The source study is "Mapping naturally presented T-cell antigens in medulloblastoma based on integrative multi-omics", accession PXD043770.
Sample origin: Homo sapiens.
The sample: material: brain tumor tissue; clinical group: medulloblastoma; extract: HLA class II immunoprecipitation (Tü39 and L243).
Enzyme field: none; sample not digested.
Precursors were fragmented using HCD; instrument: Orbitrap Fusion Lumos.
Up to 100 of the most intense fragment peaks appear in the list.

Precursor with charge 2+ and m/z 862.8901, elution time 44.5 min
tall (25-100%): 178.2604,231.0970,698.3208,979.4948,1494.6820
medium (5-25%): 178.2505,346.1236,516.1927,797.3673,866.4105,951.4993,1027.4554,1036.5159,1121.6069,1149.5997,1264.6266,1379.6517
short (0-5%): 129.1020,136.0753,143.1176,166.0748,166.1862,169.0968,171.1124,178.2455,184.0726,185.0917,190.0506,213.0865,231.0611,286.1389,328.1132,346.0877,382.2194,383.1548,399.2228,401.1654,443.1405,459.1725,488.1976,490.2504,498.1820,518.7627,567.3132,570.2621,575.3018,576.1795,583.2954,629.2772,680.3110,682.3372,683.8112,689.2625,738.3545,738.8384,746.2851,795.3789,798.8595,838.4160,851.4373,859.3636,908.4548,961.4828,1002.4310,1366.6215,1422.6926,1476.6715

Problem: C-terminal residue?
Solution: Aspartate (D)

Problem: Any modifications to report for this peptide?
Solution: No modifications to list.

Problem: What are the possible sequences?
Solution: GAPRNSDPALGLDDDPD
Probability: 0.99
Close rivals: none found

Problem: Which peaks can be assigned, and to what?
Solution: 231.0970 y2, 698.3208 b7, 1494.6820 b15, 979.4948 b10, 866.4105 b9, 951.4993 a10, 1149.5997 b12, 1036.5159 b11, 346.1236 y3, 1264.6266 b13, 1379.6517 b14, 1121.6069 a12, 1027.4554 y10, 838.4160 a9, 346.0877 int(DDD), 518.7627 b11²⁺, 1476.6715 b15-H2O, 859.3636 y8, 570.2621 int(PRNSD), 746.2851 y7, 213.0865 y2-H2O, 459.1725 int(LDDD), 401.1654 int(GLDD), 286.1389 int(GLD), 143.1176 int(LG-CO), 583.2954 b6, 689.2625 y6, 171.1124 int(LG), 328.1132 y3-H2O, 567.3132 int(PALGLD), 443.1405 y4-H2O, 798.8595 y15²⁺, 399.2228 int(LGLD), 795.3789 b8, 575.3018 b12²⁺, 231.0611 int(DD), 169.0968 int(AP), 961.4828 b10-H2O, 576.1795 y5, 382.2194 b4, 490.2504 b10²⁺, 738.8384 b15-H2O²⁺, 680.3110 b7-H2O

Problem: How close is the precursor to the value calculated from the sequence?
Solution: Theoretical m/z = 862.8897, thus error = +0.4 ppm.

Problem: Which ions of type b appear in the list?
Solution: b4, b6, b7, b8, b9, b10, b11, b12, b13, b14 and b15.